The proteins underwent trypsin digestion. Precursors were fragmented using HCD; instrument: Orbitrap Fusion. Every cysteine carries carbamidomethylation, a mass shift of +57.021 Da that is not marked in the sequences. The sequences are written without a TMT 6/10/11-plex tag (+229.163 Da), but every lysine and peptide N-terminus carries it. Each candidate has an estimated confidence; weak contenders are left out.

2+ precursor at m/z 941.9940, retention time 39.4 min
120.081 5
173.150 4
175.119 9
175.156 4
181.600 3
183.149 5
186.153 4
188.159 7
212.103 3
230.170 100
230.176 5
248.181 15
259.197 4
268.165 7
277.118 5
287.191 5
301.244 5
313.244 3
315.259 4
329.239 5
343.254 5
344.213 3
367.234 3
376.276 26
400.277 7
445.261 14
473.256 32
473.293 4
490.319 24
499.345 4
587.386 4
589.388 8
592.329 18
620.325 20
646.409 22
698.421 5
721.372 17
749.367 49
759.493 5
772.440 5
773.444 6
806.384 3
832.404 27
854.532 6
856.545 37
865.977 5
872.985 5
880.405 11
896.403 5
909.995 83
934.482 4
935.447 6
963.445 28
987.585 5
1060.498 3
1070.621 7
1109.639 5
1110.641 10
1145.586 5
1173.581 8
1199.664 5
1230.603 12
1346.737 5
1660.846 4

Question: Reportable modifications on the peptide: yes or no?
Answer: Yes, oxidation on M6.

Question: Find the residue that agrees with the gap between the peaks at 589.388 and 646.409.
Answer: The difference is 57.021, which corresponds to glycine (G), residue mass 57.021.

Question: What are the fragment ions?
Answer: 120.081 imm(F), 230.170 cleaved tag, 259.197 a1, 268.165 int(PLG), 287.191 b1, 344.213 b2, 367.234 int(PLGV), 376.276 y1, 445.261 a3, 473.256 b3, 473.293 y2-NH3, 490.319 y2, 589.388 y3, 592.329 a4, 620.325 b4, 646.409 y4, 721.372 a5, 749.367 b5, 759.493 y5, 832.404 b6-CH4SO, 856.545 y6, 896.403 b6, 909.995 precursor-CH4SO²⁺, 963.445 b7-CH4SO, 987.585 y7, 1060.498 b8-CH4SO, 1070.621 y8-CH4SO, 1173.581 b9-CH4SO, 1199.664 y9-CH4SO, 1230.603 b10-CH4SO, 1346.737 y10-CH4SO

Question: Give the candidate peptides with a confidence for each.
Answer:
1. GGEFEM(ox)MPLGVNK, probability 98%

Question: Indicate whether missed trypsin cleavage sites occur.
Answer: No missed cleavages.

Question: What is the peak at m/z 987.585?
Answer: mz=987.585; ion=y7; description=the last 7 residues (MPLGVNK), charge 1+

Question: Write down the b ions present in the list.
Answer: b1, b2, b3, b4, b5 and b6.